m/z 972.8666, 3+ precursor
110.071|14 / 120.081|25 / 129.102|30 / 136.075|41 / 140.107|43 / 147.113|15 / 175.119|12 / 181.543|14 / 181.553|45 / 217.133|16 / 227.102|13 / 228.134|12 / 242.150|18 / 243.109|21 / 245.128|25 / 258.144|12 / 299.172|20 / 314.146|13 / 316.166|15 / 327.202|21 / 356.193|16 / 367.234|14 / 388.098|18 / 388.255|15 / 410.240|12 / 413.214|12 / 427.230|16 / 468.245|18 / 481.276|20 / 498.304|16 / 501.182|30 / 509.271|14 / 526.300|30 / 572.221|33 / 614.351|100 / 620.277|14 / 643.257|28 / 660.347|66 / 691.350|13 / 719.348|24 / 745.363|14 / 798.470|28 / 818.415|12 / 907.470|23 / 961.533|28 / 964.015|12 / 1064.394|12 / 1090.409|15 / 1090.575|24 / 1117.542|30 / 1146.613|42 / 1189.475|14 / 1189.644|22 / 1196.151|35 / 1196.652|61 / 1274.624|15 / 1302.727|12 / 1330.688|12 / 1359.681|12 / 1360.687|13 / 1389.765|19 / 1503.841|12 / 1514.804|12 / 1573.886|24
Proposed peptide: VAQNLVGPDNVHVALSLVEYK[+56.0262]PELQK
Conf.: 90%
Runners-up: n/a
PTMs: propionylation on K21 | Elemental formula: C132H214N34O40 | Explained intensity: 51% | Bond coverage: 14 of 25 | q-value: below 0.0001 | Source protein: Structural maintenance of chromosomes protein 2 (SMC2, O95347) | Taxon: Homo sapiens | Residues whose order the peaks leave open: V1-Q3, G7-V13, A14-L15, P22-E23, L24-Q25
Ions assigned:
y5: 614.35
y21^2+i: 1196.65
y20^2: 1146.61
immonium Y: 136.08
y21^2: 1196.15
y1-H2O: 129.10
b5: 526.30
y6: 798.47
y7: 961.53
y8: 1090.58
y13: 1573.89
y9: 1189.64
int. NLV: 327.20
y7^2: 481.28
b3: 299.17
y11: 1389.77
int. PELQ: 468.25
a5: 498.30
int. QNL: 356.19
int. AQNL: 427.23
y1: 147.11
y3: 388.26
int. LVGP: 367.23
immonium H: 110.07
b5-NH3: 509.27
int. AQN: 314.15
y2-NH3: 258.14
b4: 413.21
y10: 1302.73

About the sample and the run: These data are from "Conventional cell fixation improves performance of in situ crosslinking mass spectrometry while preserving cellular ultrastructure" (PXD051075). Organisms in this study: Escherichia coli and Homo sapiens. Live, formaldehyde-fixed or fixed+permeabilized A549 cells labeled with 1 mM NHS ester for 30 min, Tris-quenched, formaldehyde reversed by boiling, SP3 cleanup, trypsin digest, C18 ZipTip; nanoLC C18 50 cm, Orbitrap Eclipse DDA stepped HCD. Experimental condition: strain: A549; material: cells; treatment: no fixation; dose: 1 mM labeling reagent; time: 30 min labeling; medium: Ham's F-12K with 10% FBS. Cleavage enzyme: trypsin. Mass spectrometer: Orbitrap Eclipse. Fragmentation method: HCD.